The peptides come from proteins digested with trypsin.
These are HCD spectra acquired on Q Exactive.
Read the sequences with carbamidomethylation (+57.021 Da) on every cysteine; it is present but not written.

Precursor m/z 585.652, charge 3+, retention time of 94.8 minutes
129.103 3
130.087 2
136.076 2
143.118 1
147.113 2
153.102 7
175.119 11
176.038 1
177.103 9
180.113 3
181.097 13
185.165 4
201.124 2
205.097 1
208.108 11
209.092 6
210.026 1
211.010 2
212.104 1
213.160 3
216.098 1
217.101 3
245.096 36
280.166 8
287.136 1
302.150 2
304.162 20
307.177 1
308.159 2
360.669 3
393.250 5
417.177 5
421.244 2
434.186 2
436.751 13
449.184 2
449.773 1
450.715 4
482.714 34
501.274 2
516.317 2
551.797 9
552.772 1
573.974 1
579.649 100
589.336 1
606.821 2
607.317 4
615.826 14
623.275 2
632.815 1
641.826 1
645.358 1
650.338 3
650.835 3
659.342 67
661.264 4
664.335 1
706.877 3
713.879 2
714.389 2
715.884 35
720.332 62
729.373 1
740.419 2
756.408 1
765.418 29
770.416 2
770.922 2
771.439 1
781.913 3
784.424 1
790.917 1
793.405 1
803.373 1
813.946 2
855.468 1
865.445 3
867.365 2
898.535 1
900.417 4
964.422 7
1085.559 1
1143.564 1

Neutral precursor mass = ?
1753.934 Da [(m/z − 1.00728) × 3].

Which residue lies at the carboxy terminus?
The residue is arginine (R).

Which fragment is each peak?
m/z 175.119: y1 +R
m/z 304.162: y2 +E
m/z 516.317: y4 +LV
m/z 645.358: y5 +E
m/z 436.751: y7++ +AR
m/z 501.274: y8++ +E
m/z 551.797: y9++ +T
m/z 615.826: y10++ +Q
m/z 659.342: y11++ +S
m/z 715.884: y12++ +L
m/z 765.418: y13++ +V
m/z 813.946: y14++ +P
m/z 790.917: b14++
m/z 287.136: y2-NH3
m/z 855.468: y7-NH3
m/z 1085.559: y9-NH3
m/z 606.821: y10-H2O++
m/z 607.317: y10-NH3++
m/z 650.338: y11-H2O++
m/z 650.835: y11-NH3++
m/z 706.877: y12-H2O++
m/z 756.408: y13-H2O++
m/z 208.108: b2-H2O
m/z 209.092: b2-NH3
m/z 307.177: b3-H2O
m/z 308.159: b3-NH3
m/z 421.244: b4-NH3
m/z 865.445: b8-H2O
m/z 781.913: b14-H2O++
m/z 579.649: precursor-H2O+++
m/z 185.165: internal VL-CO
m/z 201.124: internal LS
m/z 213.160: internal VL
m/z 216.098: internal SQ

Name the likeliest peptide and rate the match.
QPVLSQTEARELVER [99%]
Another precursor seems to contribute: GFPM(ox)PGFDER [z=2] - b2 205.097, b3 302.150, b4 449.184, y5 623.275, y6 720.332, y7 867.365, y8 964.422